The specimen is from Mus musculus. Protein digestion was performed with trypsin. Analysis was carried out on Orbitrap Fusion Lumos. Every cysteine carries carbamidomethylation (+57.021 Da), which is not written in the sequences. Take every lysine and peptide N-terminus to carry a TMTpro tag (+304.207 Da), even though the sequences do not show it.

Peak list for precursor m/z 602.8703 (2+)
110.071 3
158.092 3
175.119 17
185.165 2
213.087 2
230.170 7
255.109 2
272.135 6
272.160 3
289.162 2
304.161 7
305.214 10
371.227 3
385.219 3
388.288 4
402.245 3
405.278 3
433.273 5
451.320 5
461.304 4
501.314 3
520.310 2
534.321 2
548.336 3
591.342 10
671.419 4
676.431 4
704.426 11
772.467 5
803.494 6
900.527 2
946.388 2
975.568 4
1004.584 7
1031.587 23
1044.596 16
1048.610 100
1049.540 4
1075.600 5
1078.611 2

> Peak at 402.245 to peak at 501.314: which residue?
Difference 99.069, in line with valine (V) (residue mass 99.068).

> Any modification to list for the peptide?
No modification to report.

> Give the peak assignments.
y1-NH3 158.092, y1 175.119, y2-NH3 272.135, internal TGI 272.160, y2 289.162, cleaved tag 305.214, internal TGIV 371.227, y3-NH3 385.219, y3 402.245, a1 405.278, b1 433.273, y4 501.314, b2 534.321, b3 591.342, y6 671.419, a4 676.431, b4 704.426, y7 772.467, b5 803.494

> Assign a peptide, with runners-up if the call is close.
QTGIVLNR - firm, 99%

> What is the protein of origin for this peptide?
Splicing factor 3B subunit 2 (Sf3b2, Q3UJB0), residues 60 to 67.